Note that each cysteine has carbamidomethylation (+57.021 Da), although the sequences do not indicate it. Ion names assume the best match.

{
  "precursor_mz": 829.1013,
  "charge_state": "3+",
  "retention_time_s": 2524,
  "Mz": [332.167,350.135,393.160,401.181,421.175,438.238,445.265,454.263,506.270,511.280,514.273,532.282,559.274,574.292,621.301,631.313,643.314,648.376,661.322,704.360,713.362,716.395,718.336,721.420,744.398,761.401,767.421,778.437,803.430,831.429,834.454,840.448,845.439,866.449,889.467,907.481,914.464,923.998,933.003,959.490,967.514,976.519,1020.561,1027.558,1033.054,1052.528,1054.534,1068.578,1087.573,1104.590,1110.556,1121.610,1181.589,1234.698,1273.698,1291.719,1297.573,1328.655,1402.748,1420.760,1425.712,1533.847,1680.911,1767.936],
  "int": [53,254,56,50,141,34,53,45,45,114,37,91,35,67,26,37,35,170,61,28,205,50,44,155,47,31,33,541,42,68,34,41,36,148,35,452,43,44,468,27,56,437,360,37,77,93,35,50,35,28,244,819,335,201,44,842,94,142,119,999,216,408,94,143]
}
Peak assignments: 511.28: y5+; 721.42: y7+; 778.44: y8+; 907.48: y9+; 1020.56: y10+; 1121.61: y11+; 1234.70: y12+; 1291.72: y13+; 1420.76: y14+; 1533.85: y15+; 767.42: y15++; 1680.91: y16+; 1767.94: y17+; 933.00: y18++; 976.52: y19++; 1033.05: y20++; 1068.58: y21++; 350.14: b3+; 421.18: b4+; 718.34: b7+; 761.40: y8-NH3+; 889.47: y9-H2O+; 1104.59: y11-NH3+; 1273.70: y13-H2O+; 1402.75: y14-H2O+; 924.00: y18-H2O++; 967.51: y19-H2O++; 574.29: PSFIE internal; 631.31: PSFIEG internal
Proposed sequence: YDAAISPSFIEGLTLEGPIGHAAR 0.99
Modified residues: none; Mass error: +6.9 ppm; Cleavages seen: 16 of 23; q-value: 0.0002; Observed mass: 2484.282 Da; Stretches of unproven order: Y1-A3, P18-I19, G20-R24

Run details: Organism(s): Arabidopsis thaliana. The peptides come from proteins digested with trypsin. The experiment used Q Exactive as its mass spectrometer.